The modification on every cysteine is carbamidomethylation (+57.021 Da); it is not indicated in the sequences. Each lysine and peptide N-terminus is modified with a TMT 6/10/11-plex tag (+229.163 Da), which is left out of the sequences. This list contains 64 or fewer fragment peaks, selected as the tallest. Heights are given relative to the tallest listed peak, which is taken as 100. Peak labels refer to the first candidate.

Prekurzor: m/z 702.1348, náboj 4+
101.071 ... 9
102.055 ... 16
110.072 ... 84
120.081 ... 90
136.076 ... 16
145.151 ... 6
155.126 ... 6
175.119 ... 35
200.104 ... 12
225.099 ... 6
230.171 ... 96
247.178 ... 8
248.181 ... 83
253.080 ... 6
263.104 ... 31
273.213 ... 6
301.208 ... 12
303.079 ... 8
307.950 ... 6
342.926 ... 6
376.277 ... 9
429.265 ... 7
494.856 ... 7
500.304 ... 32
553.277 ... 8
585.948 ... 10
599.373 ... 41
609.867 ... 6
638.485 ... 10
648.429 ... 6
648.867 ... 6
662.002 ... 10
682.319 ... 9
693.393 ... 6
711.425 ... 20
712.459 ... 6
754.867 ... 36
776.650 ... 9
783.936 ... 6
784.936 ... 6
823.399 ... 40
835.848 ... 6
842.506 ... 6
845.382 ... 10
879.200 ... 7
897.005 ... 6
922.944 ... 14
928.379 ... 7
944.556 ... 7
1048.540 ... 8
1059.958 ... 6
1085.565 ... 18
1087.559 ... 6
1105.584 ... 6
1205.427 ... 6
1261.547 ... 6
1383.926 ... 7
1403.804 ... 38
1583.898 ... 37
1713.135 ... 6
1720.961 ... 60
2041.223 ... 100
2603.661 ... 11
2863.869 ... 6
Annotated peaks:
ion	m/z
y1 +R	175.119
y4 2+ +VKK	494.856
y9	1583.898
y10 +H	1720.961
b1 +A	301.208
b2 +Q	429.265
b3 +A	500.304
b4 +V	599.373
b5 +L	712.459
b8 +EED	1085.565
y8-NH3	1403.804
y9-NH3 2+	783.936
a1	273.213
imm. Q	101.071
imm. E	102.055
imm. H	110.072
imm. Y	136.076
tag ion	230.171
Ranking:
- AQAVLEEDHYGMEDVKKR (almost certain)
Modified residues: only the fixed ones; Monoisotopic mass: 2804.5099 Da; Mass error: +0.1 ppm; Explained intensity: 43%; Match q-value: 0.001; Protein match: Lon protease homolog, mitochondrial (LONP1, P36776); Order taken from the database: E6-D8, Y10-D14, V15-K17

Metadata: Organism: Homo sapiens. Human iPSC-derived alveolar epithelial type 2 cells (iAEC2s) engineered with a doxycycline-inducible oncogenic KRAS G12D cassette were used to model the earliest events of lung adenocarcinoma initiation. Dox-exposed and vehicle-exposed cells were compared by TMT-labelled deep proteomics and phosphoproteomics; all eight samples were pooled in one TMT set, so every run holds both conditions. Sample details: strain: iPSC line with NKX2-1 GFP and SFTPC tdTomato reporters; material: iPSC-derived alveolar epithelial type 2 cells; genotype: doxycycline-inducible KRAS G12D in AAVS1; extract: whole proteome; tmt mix: doxycycline vs vehicle. The peptides come from proteins digested with trypsin. Mass spectrometer used: Q Exactive HF-X. Note that fragments of known charge are reported as if singly charged.